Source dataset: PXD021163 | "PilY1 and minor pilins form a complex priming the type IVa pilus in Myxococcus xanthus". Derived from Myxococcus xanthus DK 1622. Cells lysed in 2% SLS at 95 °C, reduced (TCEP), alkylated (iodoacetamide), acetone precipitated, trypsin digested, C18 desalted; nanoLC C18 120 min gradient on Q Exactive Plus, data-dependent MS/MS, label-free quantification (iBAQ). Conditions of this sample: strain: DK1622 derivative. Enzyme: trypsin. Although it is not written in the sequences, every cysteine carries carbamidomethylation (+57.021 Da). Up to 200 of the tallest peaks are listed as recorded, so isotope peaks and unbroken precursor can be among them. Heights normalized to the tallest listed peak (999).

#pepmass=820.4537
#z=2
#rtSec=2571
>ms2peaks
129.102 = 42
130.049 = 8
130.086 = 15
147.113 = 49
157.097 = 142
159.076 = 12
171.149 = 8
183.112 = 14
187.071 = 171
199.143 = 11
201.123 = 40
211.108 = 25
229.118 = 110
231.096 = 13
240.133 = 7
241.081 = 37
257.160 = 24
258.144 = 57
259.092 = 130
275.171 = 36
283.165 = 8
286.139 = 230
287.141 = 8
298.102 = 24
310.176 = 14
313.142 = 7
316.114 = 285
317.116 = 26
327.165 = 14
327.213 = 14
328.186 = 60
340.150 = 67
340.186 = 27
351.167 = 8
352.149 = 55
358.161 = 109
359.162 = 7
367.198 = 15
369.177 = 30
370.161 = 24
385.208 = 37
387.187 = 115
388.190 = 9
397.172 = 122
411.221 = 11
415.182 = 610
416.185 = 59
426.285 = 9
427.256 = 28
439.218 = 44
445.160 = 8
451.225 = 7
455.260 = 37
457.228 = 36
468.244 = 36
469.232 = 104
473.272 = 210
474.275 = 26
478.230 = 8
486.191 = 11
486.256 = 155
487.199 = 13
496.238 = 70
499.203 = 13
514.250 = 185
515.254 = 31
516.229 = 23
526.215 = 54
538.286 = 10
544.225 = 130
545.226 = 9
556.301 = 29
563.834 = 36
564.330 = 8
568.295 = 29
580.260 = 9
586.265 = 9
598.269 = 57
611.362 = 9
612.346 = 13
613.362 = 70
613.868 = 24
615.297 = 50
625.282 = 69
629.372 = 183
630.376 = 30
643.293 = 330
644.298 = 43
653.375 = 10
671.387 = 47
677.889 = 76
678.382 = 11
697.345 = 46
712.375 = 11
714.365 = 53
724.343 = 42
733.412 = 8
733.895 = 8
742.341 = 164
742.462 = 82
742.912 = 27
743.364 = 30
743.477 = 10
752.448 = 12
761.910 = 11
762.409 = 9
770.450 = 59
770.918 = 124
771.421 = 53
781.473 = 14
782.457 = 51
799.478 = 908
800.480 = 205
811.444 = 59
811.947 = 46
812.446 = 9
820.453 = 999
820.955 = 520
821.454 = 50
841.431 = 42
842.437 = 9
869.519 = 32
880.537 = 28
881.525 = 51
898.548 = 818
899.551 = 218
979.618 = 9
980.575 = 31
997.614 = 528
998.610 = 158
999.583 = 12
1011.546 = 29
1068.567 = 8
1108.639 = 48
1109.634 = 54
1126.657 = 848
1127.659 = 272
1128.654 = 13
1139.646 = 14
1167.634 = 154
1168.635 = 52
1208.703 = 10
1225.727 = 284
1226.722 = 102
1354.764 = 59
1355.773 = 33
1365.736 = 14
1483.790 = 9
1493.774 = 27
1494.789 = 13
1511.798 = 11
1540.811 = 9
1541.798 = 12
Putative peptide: VGEEVEVVGLRPTQK 99%
Modified residues: none | Precursor error: -0.8 ppm | Bond coverage: 13 of 14 | Measured neutral mass: 1638.893 Da
Assigned peaks: 129.102 a2, 130.086 y1-NH3, 147.113 y1, 157.097 b2, 159.076 GE-CO internal, 171.149 VV-CO internal, 187.071 GE internal, 199.143 VV internal, 201.123 EV-CO internal, 211.108 EV-H2O internal, 229.118 EV internal, 231.096 EE-CO internal, 241.081 EE-H2O internal, 257.160 y2-H2O, 258.144 a3, 259.092 EE internal, 275.171 y2, 286.139 b3, 287.141 b3 13C, 298.102 GEE-H2O internal, 310.176 VEV-H2O internal, 316.114 GEE internal, 317.116 GEE internal 13C, 327.165 PTQ internal, 327.213 GLR internal, 328.186 VEV internal, 340.150 EEV-H2O internal, 358.161 EEV internal, 359.162 EEV internal 13C, 385.208 EVVG internal, 387.187 a4, 388.190 a4 13C, 397.172 b4-H2O, 415.182 b4, 416.185 b4 13C, 426.285 VGLR internal, 427.256 VEVV internal, 455.260 y4-H2O, 457.228 EVEV internal, 473.272 y4, 474.275 y4 13C, 486.256 a5, 487.199 EEVE internal, 496.238 b5-H2O, 514.250 b5, 515.254 b5 13C, 563.834 y10++, 564.330 y10++ 13C, 611.362 y5-H2O, 612.346 y5-NH3, 613.362 y11++, 613.868 y11++ 13C, 615.297 a6, 625.282 b6-H2O, 629.372 y5, 630.376 y5 13C, 643.293 b6, 644.298 b6 13C, 677.889 y12++, 724.343 b7-H2O, 733.895 y13-NH3++, 742.462 y6, 761.910 y14-H2O++, 762.409 y14-H2O++ 13C, 770.918 y14++, 771.421 y14++ 13C, 781.473 y7-H2O, 782.457 y7-NH3, 799.478 y7, 800.480 y7 13C, 811.444 p-H2O++, 811.947 p-H2O++ 13C, 812.446 p-H2O++ 13C2, 820.453 p++, 820.955 p++ 13C, 821.454 p++ 13C2, 841.431 b8, 842.437 b8 13C, 880.537 y8-H2O, 881.525 y8-NH3, 898.548 y8, 899.551 y8 13C, 997.614 y9, 998.610 y9 13C, 1108.639 y10-H2O, 1109.634 y10-NH3, 1126.657 y10, 1127.659 y10 13C, 1128.654 y10 13C2, 1139.646 a11, 1167.634 b11, 1168.635 b11 13C, 1208.703 y11-NH3, 1225.727 y11, 1226.722 y11 13C, 1354.764 y12, 1355.773 y12 13C, 1365.736 b13